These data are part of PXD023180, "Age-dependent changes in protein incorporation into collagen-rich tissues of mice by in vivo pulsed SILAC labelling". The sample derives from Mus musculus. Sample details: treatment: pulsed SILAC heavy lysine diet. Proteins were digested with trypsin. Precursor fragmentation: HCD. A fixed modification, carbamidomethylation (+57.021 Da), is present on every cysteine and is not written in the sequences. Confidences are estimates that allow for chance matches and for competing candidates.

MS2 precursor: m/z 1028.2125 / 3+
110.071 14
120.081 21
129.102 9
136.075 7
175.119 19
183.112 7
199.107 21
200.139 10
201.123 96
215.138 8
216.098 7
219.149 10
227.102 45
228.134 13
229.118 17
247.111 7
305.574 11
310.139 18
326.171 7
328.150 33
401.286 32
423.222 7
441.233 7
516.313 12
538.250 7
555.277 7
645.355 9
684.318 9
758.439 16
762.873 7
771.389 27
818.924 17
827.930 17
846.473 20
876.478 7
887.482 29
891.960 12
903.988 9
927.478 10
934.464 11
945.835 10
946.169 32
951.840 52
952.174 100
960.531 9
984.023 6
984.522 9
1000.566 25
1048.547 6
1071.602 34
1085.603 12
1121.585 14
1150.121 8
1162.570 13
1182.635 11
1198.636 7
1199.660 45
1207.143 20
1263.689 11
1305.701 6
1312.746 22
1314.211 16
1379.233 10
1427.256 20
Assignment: DLPETLNELHLDHNKIQAIELEDLLR at M+1
Confidence in the match: 90%
Theoretical neutral mass: 3080.6142 Da
Order not fixed by the main ion series: D1-L2, L9-H10, H13-K15
Peak assignments: 175.12 [y1], 401.29 [y3], 516.31 [y4], 645.36 [y5], 758.44 [y6], 887.48 [y7], 1000.57 [y8], 1071.60 [y9], 1199.66 [y10], 1312.75 [y11], 846.47 [y14(2+)], 903.99 [y15(2+)], 960.53 [y16(2+)], 1085.60 [y18(2+)], 1150.12 [y19(2+)], 1207.14 [y20(2+)], 1263.69 [y21(2+)], 1314.21 [y22(2+)], 1427.26 [y24(2+)], 951.84 [y24(3+)], 229.12 [b2], 326.17 [b3], 1162.57 [b10], 1182.64 [y10-17], 1198.64 [y20-17(2+)], 1305.70 [y22-17(2+)], 538.25 [b5-18], 201.12 [a2], 199.11 [internal-PE-28], 200.14 [internal-LN-28], 215.14 [internal-TL], 227.10 [internal-PE], 228.13 [internal-LN], 310.14 [internal-PET-18], 328.15 [internal-PET], 441.23 [internal-LPET], 555.28 [internal-PETLN], 684.32 [internal-PETLNE], 110.07 [Imm-H], 952.17 [y24(3+) isotope]